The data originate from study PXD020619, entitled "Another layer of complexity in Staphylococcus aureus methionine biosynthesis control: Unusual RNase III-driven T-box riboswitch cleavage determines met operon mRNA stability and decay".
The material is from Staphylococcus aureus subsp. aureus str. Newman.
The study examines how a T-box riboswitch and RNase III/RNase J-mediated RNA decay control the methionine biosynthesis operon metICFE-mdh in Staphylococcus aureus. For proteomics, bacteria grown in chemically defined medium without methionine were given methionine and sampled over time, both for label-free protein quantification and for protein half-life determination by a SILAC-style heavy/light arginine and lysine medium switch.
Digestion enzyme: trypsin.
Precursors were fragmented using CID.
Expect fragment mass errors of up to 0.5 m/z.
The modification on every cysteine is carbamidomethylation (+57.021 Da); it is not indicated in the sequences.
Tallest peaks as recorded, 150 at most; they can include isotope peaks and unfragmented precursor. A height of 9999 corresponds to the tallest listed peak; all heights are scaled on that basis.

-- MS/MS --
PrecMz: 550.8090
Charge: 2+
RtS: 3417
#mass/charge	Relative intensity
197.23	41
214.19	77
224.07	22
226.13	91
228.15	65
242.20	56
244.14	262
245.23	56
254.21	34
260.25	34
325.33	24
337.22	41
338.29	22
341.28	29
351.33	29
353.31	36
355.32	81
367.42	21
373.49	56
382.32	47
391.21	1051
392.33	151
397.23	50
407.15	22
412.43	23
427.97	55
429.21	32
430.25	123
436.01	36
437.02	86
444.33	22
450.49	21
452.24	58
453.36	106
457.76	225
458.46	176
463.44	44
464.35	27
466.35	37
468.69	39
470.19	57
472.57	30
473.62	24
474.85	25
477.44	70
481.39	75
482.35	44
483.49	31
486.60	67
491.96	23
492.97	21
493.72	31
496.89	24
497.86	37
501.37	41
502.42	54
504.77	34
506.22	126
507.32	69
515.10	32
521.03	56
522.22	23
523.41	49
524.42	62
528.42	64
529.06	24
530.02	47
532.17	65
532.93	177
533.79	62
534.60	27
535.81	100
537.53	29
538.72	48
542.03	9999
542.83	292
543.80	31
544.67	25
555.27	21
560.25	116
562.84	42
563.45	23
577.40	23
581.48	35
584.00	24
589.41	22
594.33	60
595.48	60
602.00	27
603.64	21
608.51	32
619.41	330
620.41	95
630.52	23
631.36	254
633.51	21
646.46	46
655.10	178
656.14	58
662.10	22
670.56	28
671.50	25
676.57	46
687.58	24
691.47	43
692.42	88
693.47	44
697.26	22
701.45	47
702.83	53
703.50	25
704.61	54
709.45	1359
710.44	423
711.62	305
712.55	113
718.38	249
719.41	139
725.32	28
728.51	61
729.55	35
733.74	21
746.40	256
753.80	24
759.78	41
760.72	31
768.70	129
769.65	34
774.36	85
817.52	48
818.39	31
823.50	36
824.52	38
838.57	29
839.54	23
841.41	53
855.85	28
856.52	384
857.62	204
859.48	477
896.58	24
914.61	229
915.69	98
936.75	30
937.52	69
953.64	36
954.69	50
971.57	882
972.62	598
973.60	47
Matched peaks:
  631.36 y5
  746.40 y6 +D
  859.48 y7 +L
  542.03 precursor-H2O 2+
Match: QLLDAYHIK
Probability: 99%
Theoretical neutral mass: 1099.6026 Da | Protein match: DNA polymerase I (polA, A0A0H3K8Y7) | Location: 92-100 | Neutral mass: 1099.603 Da | Order not fixed by the main ion series: Q1-L2, A5-K9